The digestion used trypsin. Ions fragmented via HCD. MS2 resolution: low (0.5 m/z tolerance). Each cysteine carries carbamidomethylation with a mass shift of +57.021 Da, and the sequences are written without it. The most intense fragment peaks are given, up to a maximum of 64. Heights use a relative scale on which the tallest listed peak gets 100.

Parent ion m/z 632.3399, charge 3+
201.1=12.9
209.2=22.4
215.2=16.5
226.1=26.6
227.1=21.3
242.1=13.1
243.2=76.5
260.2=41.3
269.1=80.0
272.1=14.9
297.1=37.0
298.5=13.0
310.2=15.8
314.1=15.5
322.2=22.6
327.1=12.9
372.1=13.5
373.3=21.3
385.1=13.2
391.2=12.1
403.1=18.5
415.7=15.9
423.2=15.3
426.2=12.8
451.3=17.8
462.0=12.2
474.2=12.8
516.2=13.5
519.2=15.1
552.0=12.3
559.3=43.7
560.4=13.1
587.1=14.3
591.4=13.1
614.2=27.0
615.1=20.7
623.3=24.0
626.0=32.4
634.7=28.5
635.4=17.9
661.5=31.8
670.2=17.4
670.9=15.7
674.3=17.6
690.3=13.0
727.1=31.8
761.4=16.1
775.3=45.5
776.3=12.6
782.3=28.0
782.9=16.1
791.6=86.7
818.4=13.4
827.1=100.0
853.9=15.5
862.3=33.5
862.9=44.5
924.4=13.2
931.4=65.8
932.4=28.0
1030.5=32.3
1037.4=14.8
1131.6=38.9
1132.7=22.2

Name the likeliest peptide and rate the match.
1) GNAAEIAHTVGVTDWLIK: almost certain

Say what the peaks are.
y2 (260.2), y3 (373.3), y4 (559.3), y5 (674.3), y6 (775.3), y8 (931.4), y9 (1030.5), y9^2 (516.2), y10 (1131.6), y11^2 (634.7), y12^2 (670.2), y13^2 (727.1), y14^2 (791.6), y15^2 (827.1), y16^2 (862.9), b4 (314.1), y2-18 (242.1), b4-17 (297.1), y4 M+1 (560.4), y6 M+1 (776.3), y8 M+1 (932.4), y10 M+1 (1132.7)